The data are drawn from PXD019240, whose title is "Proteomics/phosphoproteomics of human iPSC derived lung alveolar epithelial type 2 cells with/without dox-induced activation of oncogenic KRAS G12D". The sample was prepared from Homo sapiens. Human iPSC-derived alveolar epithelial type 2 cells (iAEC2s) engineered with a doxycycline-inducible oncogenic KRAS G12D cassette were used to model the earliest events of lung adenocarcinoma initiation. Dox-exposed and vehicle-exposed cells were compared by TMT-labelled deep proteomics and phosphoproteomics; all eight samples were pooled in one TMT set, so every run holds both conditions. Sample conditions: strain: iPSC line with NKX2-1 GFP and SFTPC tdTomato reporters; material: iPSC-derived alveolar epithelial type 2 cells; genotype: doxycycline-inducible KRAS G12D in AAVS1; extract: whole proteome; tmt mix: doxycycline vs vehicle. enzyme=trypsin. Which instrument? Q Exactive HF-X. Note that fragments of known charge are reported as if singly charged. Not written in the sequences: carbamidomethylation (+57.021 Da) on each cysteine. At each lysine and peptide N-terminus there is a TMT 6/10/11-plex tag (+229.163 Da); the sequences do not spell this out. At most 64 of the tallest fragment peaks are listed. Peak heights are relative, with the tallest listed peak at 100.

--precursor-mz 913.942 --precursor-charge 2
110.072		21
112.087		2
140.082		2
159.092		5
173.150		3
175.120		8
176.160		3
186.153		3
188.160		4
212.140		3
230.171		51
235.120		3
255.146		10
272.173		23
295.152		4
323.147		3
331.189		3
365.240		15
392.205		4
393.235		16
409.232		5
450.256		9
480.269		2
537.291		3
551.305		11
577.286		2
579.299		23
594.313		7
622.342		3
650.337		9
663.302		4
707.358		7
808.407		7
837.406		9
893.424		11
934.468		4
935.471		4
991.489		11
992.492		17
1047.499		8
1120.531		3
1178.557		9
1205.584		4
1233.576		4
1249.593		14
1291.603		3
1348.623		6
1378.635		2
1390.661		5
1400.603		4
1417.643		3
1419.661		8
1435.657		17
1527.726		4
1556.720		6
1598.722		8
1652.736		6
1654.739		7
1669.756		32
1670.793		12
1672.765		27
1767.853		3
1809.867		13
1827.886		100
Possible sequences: {"YGEAGEGPGWGGAHPR": "secure, 99%"}
Chemical formula: C78[13C]4H116N23[15N]O24; Theoretical neutral mass: 1825.8699 Da; From protein: Valine--tRNA ligase (VARS1, P26640); Protein positions: 24-39; Organism: Homo sapiens
Peaks accounted for:
- cleaved tag, 230.171
- y2, 272.173
- b3, 579.299
- imm H, 110.072
- b1, 393.235
- a1, 365.240
- b7, 893.424
- a3, 551.305
- y10, 991.489
- y2-NH3, 255.146
- y8, 837.406
- b2, 450.256
- b4, 650.337
- y1, 175.120
- b9, 1047.499
- b5, 707.358
- y6, 594.313
- y3, 409.232
- imm W, 159.092
- a10, 1205.584
- y3-NH3, 392.205
- b10, 1233.576
- y9 isotope, 935.471
- y9, 934.468
- a4, 622.342
- y5, 537.291
- internal GGAH, 323.147
- y11, 1120.531
- imm R-NH3, 112.087
- y6-NH3, 577.286
- y4, 480.269